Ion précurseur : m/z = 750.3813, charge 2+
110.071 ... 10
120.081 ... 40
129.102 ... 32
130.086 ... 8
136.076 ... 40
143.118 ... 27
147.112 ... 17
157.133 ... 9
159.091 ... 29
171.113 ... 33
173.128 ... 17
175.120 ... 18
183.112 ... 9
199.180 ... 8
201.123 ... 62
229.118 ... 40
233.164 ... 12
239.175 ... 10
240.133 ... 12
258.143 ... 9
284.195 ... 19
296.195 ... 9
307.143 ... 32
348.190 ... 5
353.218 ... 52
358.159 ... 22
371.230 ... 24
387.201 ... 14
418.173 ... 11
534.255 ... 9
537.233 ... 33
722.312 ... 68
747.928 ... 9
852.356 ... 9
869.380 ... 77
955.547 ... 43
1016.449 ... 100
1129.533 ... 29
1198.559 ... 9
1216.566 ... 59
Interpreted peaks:
  147.112 y1
  307.143 y2
  537.233 y4
  722.312 y6
  869.380 y7
  1016.449 y8
  1129.533 y9
  1216.566 y10
  171.113 b2
  284.195 b3
  371.230 b4
  129.102 y1-18
  130.086 y1-17
  418.173 y3-18
  852.356 y7-17
  1198.559 y10-18
  353.218 b4-18
  143.118 a2
  173.128 internal IS-28
  183.112 internal IS-18
  201.123 internal IS
  348.190 internal SLF
  120.081 immonium F
Possible sequences:
  GLISLFFGQTEC[+57.0215]K (0.99)
Mods: carbamidomethylation on C12 | Backbone bonds with an ion: 9 of 12 | Taxon: Nasonia vitripennis | Neutral mass: 1498.748 Da

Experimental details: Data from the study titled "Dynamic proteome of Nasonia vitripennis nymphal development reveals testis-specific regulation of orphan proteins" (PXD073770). Species: Nasonia vitripennis. Protease used: trypsin. Spectra were acquired on Q Exactive HF.